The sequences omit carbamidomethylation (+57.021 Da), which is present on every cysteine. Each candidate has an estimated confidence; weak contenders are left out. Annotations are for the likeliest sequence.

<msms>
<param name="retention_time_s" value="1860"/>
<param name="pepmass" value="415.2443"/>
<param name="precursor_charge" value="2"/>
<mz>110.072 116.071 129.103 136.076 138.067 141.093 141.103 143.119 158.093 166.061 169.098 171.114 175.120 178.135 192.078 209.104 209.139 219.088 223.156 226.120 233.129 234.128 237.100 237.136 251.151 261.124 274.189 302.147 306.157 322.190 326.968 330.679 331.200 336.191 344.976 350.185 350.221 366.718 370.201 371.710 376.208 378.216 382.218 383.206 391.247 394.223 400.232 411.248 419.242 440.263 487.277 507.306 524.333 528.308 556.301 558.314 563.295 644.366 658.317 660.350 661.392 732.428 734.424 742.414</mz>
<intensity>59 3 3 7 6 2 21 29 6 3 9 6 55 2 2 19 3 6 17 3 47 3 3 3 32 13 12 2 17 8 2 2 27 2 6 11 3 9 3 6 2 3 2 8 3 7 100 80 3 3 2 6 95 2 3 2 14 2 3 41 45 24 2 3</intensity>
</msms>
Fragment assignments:
y1	175.120
y2	274.189
y3	411.248
y4	524.333
y5	661.392
y5^2	331.200
y6	732.428
y6^2	366.718
b2	169.098
b3	306.157
b4	419.242
b5	556.301
y1-NH3	158.093
y3-NH3	394.223
y4-NH3	507.306
y5-NH3	644.366
a2	141.103
a4	391.247
a5	528.308
AH internal	209.104
HV-CO internal	209.139
HL-CO internal	223.156
HV internal	237.136
HL internal	251.151
AHL internal	322.190
LHV internal	350.221
HLHV internal	487.277
immonium H	110.072
Proposed sequence: PAHLHVR (99%)
Modifications: none; Chemical formula: C37H60N14O8; Calculated mass: 828.4719 Da; Share of listed intensity explained: 62%; Bond coverage: 6 of 6; From protein: Leucine-rich repeat and immunoglobulin-like domain-containing nogo receptor-interacting protein 1 (LINGO1, Q96FE5); Species: Homo sapiens; Observed mass: 828.474 Da; Residues whose order the peaks leave open: none

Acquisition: Organism: Homo sapiens. The peptide ions were fragmented by HCD.